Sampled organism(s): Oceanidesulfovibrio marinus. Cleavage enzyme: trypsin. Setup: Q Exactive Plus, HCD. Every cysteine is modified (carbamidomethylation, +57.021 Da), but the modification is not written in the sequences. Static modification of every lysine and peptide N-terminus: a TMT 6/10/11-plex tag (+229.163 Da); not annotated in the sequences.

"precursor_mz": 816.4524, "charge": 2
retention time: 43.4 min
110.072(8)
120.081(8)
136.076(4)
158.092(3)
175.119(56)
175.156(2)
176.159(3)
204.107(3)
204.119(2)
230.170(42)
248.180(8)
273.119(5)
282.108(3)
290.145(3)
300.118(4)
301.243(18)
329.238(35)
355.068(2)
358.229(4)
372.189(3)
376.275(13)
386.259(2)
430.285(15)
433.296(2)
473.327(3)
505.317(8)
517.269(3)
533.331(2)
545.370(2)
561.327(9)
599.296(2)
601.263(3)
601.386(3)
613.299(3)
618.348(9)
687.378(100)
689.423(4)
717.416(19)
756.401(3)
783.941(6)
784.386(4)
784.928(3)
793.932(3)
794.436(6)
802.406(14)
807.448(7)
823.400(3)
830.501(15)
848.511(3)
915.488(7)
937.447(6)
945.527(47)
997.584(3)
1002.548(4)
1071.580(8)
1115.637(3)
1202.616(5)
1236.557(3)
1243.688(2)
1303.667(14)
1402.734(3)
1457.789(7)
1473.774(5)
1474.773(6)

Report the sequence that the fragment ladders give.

At charge 2+, a precursor m/z of 816.4524 gives a neutral mass of 1630.890 Da.

y series, read from the C-terminus, starting from water plus a proton (19.018):
y1 175.119: +156.101 = R
y2 290.145: +115.026 = D
y? 517.269: +227.124 = a gap that could be A + R, or L/I + N, or Q + V
y? 687.378: +170.109 = a gap that could be A + V, or G + L/I
y? 802.406: +115.028 = tentatively D
y? 915.488: +113.082 = L/I
y? 1071.580: +156.092 = a gap that could be R, or G + V
y? 1202.616: +131.036 = M
y? 1303.667: +101.051 = T
Last y -> MH+ (whole peptide): 328.23 = V with the terminal +229.16

b series | from N-terminus | start H+ (1.007):
b1 329.238: +328.231 = V with the terminal +229.16
b2 430.285: +101.047 = T
b3 561.327: +131.042 = M
b4 618.348: +57.021 = G
b5 717.416: +99.068 = V
b6 830.501: +113.085 = L/I
b7 945.527: +115.026 = tentatively D
b8 1002.548: +57.021 = G
b9 1115.637: +113.089 = L/I
b? 1243.688: +128.051 = a gap that could be Q, or A + G
b? 1457.789: +214.101 = a gap that could be D + V
Step from the final b ion to the whole peptide (MH+ - H2O): 156.10 = R

Across the two ladders, b 1243.688 to the complement of y 290.145: 99.07 = V

Result: VTMGVL{115.026}GL{128.051}VDR, incomplete where a mass is shown. Any L could be I.

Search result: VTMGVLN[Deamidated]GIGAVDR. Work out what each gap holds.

N[Deamidated] accounts for the 115.026 gap (calc. 115.027).
GA accounts for the 128.051 gap (calc. 128.059).
The peptide's calculated mass is 1630.892 Da.

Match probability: 0.99
Assignments: 158.092 is y_1-NH3 | 175.119 is y_1 | 230.170 is intact tag | 273.119 is y_2-NH3 | 290.145 is y_2 | 301.243 is a_1 | 329.238 is b_1 | 372.189 is y_3-NH3 | 430.285 is b_2 | 517.269 is y_5 | 533.331 is a_3 | 561.327 is b_3 | 618.348 is b_4 | 687.378 is y_7 | 689.423 is a_5 | 717.416 is b_5 | 802.406 is y_8 | 807.448 is prec-H2O^2 | 830.501 is b_6 | 915.488 is y_9 | 945.527 is b_7 | 1002.548 is b_8 | 1071.580 is y_11 | 1115.637 is b_9 | 1202.616 is y_12 | 1243.688 is b_11 | 1303.667 is y_13 | 1457.789 is b_13